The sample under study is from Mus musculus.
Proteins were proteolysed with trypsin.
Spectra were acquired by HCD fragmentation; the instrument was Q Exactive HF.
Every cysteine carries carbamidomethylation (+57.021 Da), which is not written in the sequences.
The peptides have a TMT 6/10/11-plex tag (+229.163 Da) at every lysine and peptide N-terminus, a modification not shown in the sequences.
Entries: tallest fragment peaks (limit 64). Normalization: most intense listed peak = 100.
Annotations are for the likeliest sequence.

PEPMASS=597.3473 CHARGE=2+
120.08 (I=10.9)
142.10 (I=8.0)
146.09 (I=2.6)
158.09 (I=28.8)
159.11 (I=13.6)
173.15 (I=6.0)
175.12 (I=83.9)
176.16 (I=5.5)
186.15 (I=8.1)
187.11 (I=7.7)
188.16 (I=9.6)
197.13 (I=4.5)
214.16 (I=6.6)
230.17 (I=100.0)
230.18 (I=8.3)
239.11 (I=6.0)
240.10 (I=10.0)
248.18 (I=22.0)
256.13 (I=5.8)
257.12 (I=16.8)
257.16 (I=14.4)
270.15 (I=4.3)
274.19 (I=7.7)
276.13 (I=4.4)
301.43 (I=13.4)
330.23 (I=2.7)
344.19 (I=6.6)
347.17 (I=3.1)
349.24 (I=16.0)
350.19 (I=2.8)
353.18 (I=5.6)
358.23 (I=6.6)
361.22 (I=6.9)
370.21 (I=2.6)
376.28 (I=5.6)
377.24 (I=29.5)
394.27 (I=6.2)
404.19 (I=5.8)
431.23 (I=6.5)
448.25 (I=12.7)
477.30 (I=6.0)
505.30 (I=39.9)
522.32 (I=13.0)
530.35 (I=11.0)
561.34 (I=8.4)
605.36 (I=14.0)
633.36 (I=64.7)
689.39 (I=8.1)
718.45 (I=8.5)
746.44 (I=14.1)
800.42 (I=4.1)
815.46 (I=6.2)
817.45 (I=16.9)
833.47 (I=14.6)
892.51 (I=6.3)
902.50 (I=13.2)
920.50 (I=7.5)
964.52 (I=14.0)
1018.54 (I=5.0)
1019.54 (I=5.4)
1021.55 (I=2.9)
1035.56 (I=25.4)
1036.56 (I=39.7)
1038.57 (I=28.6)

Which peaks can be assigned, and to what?
175.12 y1
274.19 y2
361.22 y3
448.25 y4
561.34 y5
689.39 y6
817.45 y7
377.24 b1
505.30 b2
633.36 b3
746.44 b4
833.47 b5
920.50 b6
158.09 y1-NH3
257.16 y2-NH3
344.19 y3-NH3
431.23 y4-NH3
800.42 y7-NH3
815.46 b5-H2O
902.50 b6-H2O
349.24 a1
477.30 a2
605.36 a3
718.45 a4
892.51 a6
159.11 int. SV-CO
187.11 int. SV
257.12 int. QQ
370.21 int. QQI
120.08 immonium F
230.17 cleaved tag

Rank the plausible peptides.
  FQQISSVR, probability 99%

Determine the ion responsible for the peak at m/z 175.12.
The signal at m/z 175.12 is annotated y1: the last residue (R), charge 1+.

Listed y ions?
y1, y2, y3, y4, y5, y6 and y7.

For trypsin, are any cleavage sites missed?
No.